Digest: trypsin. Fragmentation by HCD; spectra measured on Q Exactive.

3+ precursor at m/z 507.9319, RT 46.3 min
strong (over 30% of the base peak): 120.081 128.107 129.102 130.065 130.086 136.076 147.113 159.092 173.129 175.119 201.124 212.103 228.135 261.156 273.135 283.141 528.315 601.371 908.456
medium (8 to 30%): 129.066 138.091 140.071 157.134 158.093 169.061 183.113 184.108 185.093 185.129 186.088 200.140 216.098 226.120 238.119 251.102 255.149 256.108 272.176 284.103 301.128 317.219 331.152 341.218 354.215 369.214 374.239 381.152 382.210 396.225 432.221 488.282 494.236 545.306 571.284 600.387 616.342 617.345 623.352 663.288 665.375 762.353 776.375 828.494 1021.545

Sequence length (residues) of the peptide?
13 residues long.

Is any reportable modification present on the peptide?
No reportable modification.

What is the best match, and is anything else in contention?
{"VTNWLNEHPNAVK": "very strong, 99%"}

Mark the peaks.
y1 +K at 147.113, y3 +AV at 317.219, y5 +PN at 528.315, y6 +H at 665.375, y8 +NE at 908.456, y9 +L at 1021.545, b2 +VT at 201.124, y1-H2O at 129.102, y1-NH3 at 130.086, b2-H2O at 183.113, a2 at 173.129, int PNA at 283.141, int NEH at 381.152, int PNAV at 382.210, int LNEH at 494.236, imm(W) at 159.092

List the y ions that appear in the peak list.
y1, y3, y5, y6, y8 and y9.